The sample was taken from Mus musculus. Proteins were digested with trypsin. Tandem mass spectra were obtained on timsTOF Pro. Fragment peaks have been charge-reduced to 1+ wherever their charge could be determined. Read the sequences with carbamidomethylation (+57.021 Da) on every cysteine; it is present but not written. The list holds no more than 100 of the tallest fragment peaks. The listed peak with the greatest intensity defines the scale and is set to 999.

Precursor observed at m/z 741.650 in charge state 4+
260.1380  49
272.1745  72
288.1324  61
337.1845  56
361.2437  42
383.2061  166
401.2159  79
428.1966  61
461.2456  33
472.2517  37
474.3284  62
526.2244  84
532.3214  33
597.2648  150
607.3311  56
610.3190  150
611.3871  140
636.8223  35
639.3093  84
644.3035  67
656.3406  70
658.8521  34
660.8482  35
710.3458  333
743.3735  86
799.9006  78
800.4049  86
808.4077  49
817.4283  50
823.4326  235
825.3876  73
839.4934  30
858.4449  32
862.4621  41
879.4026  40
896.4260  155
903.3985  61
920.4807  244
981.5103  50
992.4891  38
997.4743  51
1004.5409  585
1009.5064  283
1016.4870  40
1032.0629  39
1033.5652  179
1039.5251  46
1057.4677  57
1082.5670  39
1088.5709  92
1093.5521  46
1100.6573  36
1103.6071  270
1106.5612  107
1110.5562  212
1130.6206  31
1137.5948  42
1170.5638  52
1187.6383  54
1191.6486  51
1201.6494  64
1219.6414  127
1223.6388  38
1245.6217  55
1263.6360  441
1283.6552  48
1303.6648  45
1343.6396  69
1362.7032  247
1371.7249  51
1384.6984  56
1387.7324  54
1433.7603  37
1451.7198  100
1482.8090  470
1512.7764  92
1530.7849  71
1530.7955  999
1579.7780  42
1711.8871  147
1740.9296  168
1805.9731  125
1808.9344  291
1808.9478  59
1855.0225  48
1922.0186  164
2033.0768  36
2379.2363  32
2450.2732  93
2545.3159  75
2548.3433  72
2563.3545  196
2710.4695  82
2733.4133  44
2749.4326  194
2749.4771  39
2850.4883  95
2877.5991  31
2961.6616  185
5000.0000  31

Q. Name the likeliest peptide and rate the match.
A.
1) ITWLAESTHALPIPAVCVTYEHLITK 99%

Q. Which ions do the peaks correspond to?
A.
mz,ion
361.2437,y3
474.3284,y4
611.3871,y5
1004.5409,y8
1103.6071,y9
1263.6360,y10
1362.7032,y11
1530.7955,y13
1740.9296,y15
2379.2363,y21
2450.2732,y22
817.4283,y22^3
2563.3545,y23
2749.4326,y24
2850.4883,y25
401.2159,b3
1039.5251,b9
1110.5562,b10
1223.6388,b11
660.8482,b12^2
1245.6217,b22^2
1512.7764,y13-H2O
862.4621,y15-NH3^2
383.2061,b3-H2O
1082.5670,a10
260.1380,internal TW-CO
288.1324,internal TW
428.1966,internal PAVC
472.2517,internal TWLA